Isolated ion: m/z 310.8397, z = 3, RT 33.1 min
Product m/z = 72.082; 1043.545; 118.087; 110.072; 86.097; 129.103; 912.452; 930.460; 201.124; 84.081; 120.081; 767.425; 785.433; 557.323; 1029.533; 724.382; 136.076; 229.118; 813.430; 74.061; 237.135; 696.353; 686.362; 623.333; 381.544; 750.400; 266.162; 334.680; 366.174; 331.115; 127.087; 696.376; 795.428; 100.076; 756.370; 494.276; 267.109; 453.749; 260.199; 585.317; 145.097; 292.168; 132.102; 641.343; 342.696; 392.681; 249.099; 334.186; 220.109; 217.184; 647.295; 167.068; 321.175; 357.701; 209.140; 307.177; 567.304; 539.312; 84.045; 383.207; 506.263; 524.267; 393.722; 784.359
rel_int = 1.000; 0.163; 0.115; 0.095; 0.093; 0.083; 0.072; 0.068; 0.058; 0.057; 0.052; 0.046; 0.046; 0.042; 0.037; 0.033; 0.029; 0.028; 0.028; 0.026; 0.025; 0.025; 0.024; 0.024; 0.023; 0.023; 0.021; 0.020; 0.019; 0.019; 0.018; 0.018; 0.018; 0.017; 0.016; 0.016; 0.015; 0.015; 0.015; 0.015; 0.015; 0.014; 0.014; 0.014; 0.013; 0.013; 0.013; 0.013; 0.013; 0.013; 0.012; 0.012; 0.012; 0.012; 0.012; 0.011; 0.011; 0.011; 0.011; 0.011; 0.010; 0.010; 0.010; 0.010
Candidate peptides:
1) VEHKFTAV (confidence 95%)
Modifications: none
Chemical formula: C43H67N11O12
Theoretical neutral mass: 929.4971 Da
Cleavages seen: 5 of 7
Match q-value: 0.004
From protein: Kelch repeat and BTB domain-containing protein 2 (KBTBD2, Q8IY47)
Protein positions: 156-163
Protein's organism: Homo sapiens
Precursor neutral mass: 929.497 Da
Peak labels: 72.08 = imm. V, 74.06 = imm. T, 84.05 = imm. E-H2O, 84.08 = imm. K-NH3, 100.08 = y1-H2O, 110.07 = imm. H, 118.09 = y1, 120.08 = imm. F, 201.12 = a2, 229.12 = b2, 249.10 = internal EH-H2O, 266.16 = internal HK, 267.11 = internal EH, 321.18 = b5++, 342.70 = y6-H2O++, 366.17 = b3, 494.28 = b4, 623.33 = b5-H2O, 641.34 = b5, 724.38 = b6-H2O, 785.43 = a7, 795.43 = b7-H2O, 813.43 = b7

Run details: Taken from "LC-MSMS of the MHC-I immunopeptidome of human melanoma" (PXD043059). The sample analysed here came from Homo sapiens. Sample conditions: extract: MHC class I immunoprecipitated peptides. The peptides under study were measured in the absence of a protease digestion step. Instrument = orbitrap.